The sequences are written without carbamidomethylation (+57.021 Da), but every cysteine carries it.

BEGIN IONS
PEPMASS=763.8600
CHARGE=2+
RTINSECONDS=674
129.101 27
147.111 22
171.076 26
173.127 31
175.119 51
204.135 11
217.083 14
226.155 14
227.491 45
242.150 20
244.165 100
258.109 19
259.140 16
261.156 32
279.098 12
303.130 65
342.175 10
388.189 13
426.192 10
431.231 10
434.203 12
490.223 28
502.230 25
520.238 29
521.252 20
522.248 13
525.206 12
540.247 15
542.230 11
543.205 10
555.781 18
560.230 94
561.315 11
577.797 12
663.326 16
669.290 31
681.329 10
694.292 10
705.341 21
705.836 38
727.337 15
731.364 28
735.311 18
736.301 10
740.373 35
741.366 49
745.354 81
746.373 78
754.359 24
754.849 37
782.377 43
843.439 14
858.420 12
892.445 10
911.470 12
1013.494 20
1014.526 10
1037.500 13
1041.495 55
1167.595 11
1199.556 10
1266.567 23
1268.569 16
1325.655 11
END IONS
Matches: {"GRNPDELPSAGGDGGK": "almost certain"}
Chemical formula: C61H99N21O25
Theoretical neutral mass: 1525.7121 Da
Explained intensity: 25%
Protein's organism: Bos taurus
Identified fragments: 129.101: y1-H2O | 147.111: y1 | 204.135: y2 | 261.156: y3 | 490.223: y6 | 522.248: b5-H2O | 540.247: b5 | 669.290: b6 | 727.337: y9-H2O | 745.354: y9 | 754.849: prec-H2O++ | 782.377: b7 | 858.420: y10 | 1037.500: b10 | 1199.556: y13 | 1266.567: b13

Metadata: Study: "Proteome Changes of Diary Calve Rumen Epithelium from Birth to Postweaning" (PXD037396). Organism of origin: Bos taurus. Sample details: strain: Holstein; material: rumen epithelium. Protease: trypsin. Measured on Q Exactive HF (HCD).